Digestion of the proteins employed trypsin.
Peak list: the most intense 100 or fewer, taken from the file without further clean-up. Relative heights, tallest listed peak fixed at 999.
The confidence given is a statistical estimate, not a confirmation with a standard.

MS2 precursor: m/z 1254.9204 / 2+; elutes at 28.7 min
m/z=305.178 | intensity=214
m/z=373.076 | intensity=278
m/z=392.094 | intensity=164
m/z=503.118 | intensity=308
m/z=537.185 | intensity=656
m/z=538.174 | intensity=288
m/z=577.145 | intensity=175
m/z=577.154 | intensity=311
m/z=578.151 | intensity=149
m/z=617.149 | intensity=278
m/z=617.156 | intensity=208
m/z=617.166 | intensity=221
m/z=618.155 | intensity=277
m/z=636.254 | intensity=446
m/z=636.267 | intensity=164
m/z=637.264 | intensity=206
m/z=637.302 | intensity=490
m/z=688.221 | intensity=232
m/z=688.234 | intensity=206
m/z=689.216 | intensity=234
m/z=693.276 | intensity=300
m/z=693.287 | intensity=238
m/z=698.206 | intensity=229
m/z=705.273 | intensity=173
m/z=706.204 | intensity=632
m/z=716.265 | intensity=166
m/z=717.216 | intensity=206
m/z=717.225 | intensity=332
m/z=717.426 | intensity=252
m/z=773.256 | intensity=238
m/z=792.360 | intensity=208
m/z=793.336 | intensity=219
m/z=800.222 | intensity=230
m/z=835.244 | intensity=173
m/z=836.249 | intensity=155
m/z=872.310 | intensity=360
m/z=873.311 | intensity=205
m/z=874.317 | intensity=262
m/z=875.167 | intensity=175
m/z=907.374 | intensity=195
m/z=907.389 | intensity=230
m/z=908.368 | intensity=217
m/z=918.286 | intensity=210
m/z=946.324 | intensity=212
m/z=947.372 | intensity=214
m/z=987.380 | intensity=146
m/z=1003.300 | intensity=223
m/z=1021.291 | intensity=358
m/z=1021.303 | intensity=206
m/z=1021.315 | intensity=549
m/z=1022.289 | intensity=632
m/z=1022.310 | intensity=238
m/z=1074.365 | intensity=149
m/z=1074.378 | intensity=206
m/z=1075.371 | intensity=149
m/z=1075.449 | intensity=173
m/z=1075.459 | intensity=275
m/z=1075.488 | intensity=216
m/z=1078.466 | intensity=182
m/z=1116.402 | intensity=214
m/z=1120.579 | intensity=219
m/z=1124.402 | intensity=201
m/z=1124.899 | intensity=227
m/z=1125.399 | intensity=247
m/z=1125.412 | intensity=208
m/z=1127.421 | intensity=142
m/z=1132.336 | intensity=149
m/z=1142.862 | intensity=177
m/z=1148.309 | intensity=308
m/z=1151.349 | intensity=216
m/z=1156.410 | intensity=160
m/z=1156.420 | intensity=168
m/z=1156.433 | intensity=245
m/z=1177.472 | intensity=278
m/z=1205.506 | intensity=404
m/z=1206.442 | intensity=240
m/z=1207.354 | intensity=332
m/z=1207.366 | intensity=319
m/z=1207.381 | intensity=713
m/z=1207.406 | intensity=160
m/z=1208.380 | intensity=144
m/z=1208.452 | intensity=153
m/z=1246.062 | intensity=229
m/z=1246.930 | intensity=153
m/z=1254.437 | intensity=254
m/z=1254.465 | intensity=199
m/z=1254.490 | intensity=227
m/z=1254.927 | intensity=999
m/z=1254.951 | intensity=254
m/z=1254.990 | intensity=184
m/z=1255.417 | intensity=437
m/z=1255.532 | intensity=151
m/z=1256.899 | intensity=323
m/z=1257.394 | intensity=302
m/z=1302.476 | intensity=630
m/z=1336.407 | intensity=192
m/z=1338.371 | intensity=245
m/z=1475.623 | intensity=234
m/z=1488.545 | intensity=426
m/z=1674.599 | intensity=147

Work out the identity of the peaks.
577.154: y4
706.204: y5 +E
835.244: y6 +E
1021.303: y8 +GE
1207.366: y10 +GE
1336.407: y11 +E
537.185: b4
636.254: b5 +V
693.276: b6 +G
907.374: b8 +VD
1074.365: b9 +S(+79.97)
1302.476: b11 +VE
1488.545: b13 +GE
1674.599: b15 +GE
373.076: y2-H2O
1003.300: y8-H2O
1132.336: y9-H2O
1075.459: b10-H3PO4
1254.927: parent(2+)
836.249: y6+i
1022.310: y8+i
1075.371: b9+i

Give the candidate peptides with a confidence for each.
DYEEVGVDS(+79.97)VEGEGEEEGEEY(+79.97) (strong); or DY(+79.97)EEVGVDSVEGEGEEEGEEY(+79.97) (very weak)
Too few site-determining ions to place the modification firmly.

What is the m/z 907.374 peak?
The ion b8 gives the peak at m/z 907.374; it corresponds to the first 8 residues (DYEEVGVD), charge 1+.

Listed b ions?
b4, b5, b6, b8, b9, b11, b13 and b15.